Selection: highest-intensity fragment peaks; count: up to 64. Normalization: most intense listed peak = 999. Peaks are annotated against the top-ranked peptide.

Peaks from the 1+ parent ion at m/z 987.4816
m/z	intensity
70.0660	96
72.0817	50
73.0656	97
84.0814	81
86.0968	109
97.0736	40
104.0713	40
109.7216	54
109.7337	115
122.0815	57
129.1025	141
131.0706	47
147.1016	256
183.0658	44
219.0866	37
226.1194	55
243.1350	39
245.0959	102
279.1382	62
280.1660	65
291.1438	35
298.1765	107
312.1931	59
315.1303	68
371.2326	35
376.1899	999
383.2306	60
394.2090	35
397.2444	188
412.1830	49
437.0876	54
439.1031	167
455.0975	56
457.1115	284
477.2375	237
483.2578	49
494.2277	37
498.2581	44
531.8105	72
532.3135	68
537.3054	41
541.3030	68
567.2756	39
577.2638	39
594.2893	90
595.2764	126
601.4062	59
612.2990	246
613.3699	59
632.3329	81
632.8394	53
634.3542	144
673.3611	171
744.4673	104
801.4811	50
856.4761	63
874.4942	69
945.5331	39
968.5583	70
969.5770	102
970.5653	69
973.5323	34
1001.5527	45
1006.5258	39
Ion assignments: y2 +M(+15.99)L 279.1382, y3 +P 376.1899, y4 +T 477.2375, y6 +PV 673.3611, b3 +AEN 315.1303, b4 +P 412.1830, b6 +VT 612.2990, y3-CH4SO 312.1931, b5-NH3 494.2277, b6-H2O 594.2893, b6-NH3 595.2764, int. PVT-H2O 280.1660, int. PVT 298.1765, immonium P 70.0660, immonium V 72.0817, immonium L/I 86.0968
Match: AENPVTPM(+15.99)L
Reliability: 0.99
Could also be: n/a
Mods: oxidation on M8
Elemental formula: C42H70N10O15S
Calculated monoisotopic mass: 986.4743 Da
Explained intensity: 42%
Cleavages seen: 5 of 8
From protein: Protein arginine methyltransferase NDUFAF7, mitochondrial (NDUFAF7, Q7L592)
Species: Homo sapiens
Order not shown by the fragments: A1-N3, M8-L9

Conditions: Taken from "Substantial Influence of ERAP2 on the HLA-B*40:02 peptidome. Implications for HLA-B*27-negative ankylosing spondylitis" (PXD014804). Species: Homo sapiens. The study asks how the aminopeptidase ERAP2 shapes the peptide repertoire presented by HLA-B*40:02, an MHC class I allele linked to ankylosing spondylitis. HLA-B*40:02-bound peptides from wild-type and CRISPR ERAP2-knockout C1R-B*40:02 transfectant cells were compared by label-free quantitative LC-MS/MS, with three independent preparations per cell line. Conditions of this sample: strain: HMy2.C1R transfected with HLA-B*40:02; material: B lymphoblastoid cells; extract: HLA class I-bound peptides (W6/32 immunoaffinity, acid elution). No protease was used to prepare these peptides. Note that the data were acquired on Q Exactive with HCD fragmentation.